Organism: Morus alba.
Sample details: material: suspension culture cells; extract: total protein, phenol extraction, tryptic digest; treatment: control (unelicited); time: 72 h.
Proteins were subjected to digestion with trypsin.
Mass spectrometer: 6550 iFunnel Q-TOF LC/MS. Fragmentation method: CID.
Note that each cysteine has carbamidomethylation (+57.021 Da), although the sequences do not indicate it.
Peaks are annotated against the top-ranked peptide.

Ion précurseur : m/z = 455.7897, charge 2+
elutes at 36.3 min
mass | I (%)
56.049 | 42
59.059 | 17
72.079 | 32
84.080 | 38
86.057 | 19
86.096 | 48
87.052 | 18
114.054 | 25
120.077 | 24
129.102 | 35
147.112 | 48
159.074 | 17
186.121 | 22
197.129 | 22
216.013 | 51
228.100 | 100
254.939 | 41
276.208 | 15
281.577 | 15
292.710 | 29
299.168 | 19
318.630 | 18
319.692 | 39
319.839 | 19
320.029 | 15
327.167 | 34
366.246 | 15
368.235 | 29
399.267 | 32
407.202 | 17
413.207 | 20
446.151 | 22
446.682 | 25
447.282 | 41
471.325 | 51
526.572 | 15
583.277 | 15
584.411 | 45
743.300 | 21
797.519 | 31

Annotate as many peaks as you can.
ion	m/z
immonium V	72.079
immonium K-NH3	84.080
immonium L/I	86.096
b1	114.054
y1-H2O	129.102
y1	147.112
int(PV)	197.129
b2	228.100
y5 2+	292.710
a3	299.168
b3	327.167
y7 2+	399.267
p-NH3 2+	447.282
y4	471.325
y5	584.411
y7	797.519

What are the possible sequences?
1. [Acetyl]-ANVIPVKK (confidence 0.98)

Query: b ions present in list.
b1, b2 and b3.

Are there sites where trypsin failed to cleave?
Cleavage did not occur after K7; the total is 1.